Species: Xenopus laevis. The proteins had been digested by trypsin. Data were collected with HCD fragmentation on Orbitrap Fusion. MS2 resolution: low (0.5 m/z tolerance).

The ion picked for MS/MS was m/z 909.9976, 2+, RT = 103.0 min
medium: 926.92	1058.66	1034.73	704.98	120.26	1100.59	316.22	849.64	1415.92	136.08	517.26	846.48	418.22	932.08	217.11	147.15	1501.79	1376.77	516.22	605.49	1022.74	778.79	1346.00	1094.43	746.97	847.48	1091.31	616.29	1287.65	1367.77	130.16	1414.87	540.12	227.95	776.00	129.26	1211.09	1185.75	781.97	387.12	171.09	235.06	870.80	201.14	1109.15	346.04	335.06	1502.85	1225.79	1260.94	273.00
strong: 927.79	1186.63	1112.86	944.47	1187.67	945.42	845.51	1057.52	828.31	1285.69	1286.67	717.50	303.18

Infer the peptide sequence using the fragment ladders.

The precursor has m/z 909.9976 and charge 2+, which gives a neutral mass of 1817.981 Da.

y ladder (C-terminus first), start = water + proton (19.018):
y1 147.15: +128.13 = K/Q
y? 303.18: +156.03 = a gap consistent with R, or G + V
y? 418.22: +115.04 = D
y? 517.26: +99.04 = V
y? 616.29: +99.03 = V
y? 717.50: +101.21 = T
y? 845.51: +128.01 = K/Q
y? 944.47: +98.96 = V
y? 1057.52: +113.05 = L/I
y? 1186.63: +129.11 = E
y? 1285.69: +99.06 = V
y? 1414.87: +129.18 = E
y? 1501.79: +86.92 = S
The whole peptide (MH+) lies 317.20 above the last y ion, matching a gap consistent with M + W

Together the steps give <gap 317.20>SEVELV(K/Q)TVVD<gap 156.03>(K/Q), with each open stretch written as its mass. Each L may be isoleucine.

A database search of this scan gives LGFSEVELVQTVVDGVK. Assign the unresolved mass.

317.20: LGF, 317.174 by calculation
156.03: GV, 156.090 by calculation
The peptide's calculated mass is 1817.977 Da.

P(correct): 0.99
Peak labels:
| m/z | ion |
|---|---|
| 147.15 | y1+ |
| 171.09 | b2+ |
| 303.18 | y3+ |
| 387.12 | b4-H2O+ |
| 418.22 | y4+ |
| 516.22 | b5-H2O+ |
| 517.26 | y5+ |
| 616.29 | y6+ |
| 717.50 | y7+ |
| 845.51 | y8+ |
| 846.48 | y8+ 13C |
| 944.47 | y9+ |
| 1057.52 | y10+ |
| 1058.66 | y10+ 13C |
| 1186.63 | y11+ |
| 1187.67 | y11+ 13C |
| 1285.69 | y12+ |
| 1286.67 | y12+ 13C |
| 1414.87 | y13+ |
| 1501.79 | y14+ |
| 1502.85 | y14+ 13C |